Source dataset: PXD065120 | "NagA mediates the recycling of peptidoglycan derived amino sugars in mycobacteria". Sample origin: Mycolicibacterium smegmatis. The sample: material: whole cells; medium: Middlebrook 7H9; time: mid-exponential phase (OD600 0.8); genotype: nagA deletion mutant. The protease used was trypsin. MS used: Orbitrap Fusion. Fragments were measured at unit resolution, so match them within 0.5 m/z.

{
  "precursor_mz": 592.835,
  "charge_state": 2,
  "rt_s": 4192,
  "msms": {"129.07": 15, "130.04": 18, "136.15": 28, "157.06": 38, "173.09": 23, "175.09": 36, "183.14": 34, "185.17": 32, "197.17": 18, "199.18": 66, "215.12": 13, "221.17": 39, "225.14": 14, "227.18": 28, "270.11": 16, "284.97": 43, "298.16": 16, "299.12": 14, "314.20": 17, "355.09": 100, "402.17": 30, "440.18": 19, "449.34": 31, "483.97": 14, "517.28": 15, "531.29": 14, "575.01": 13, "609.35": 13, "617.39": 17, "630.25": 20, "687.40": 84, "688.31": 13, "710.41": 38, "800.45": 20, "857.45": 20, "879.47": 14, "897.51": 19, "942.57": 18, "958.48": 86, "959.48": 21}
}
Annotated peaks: 687.40: y7, 157.06: y1-H2O, 175.09: y1, 183.14: b2-H2O, 449.34: y9 2+, 402.17: y4, 173.09: a2, 630.25: y6, 800.45: y8, 897.51: y9, 270.11: b3-H2O, 517.28: y5, 215.12: y2-NH3, 688.31: y7 isotope
Sequence: LSSPIGLDLGGR - 99%
PTMs: none
Theoretical neutral mass: 1183.6561 Da